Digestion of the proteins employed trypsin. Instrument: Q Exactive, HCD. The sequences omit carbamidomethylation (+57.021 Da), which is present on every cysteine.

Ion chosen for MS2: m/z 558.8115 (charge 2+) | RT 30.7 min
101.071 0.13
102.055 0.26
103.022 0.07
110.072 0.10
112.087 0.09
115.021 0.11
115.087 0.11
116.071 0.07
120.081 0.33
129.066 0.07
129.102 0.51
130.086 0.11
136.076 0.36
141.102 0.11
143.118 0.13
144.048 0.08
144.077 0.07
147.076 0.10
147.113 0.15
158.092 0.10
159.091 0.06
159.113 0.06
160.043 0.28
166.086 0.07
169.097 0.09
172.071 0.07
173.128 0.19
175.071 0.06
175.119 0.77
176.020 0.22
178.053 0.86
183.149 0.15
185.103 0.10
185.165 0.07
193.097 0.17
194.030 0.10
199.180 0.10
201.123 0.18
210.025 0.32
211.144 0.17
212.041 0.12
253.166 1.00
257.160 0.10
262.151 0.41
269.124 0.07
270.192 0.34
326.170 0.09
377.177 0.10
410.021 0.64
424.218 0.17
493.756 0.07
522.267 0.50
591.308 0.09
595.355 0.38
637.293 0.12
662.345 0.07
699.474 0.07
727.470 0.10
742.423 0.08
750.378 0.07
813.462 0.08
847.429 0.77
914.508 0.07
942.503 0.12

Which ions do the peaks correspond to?
175.119 [y1]; 522.267 [y4]; 637.293 [y5]; 750.378 [y6]; 847.429 [y7]; 424.218 [y7++]; 270.192 [b2]; 595.355 [b5]; 742.423 [b6]; 813.462 [b7]; 942.503 [b8]; 158.092 [y1-NH3]; 493.756 [y8-NH3++]; 253.166 [b2-NH3]; 914.508 [a8]; 326.170 [internal-PID]; 102.055 [E immonium]; 112.087 [R-NH3 immonium]; 120.081 [F immonium]

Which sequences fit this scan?
LRPIDFAER
Confidence in the match: 0.99

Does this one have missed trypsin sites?
None were missed.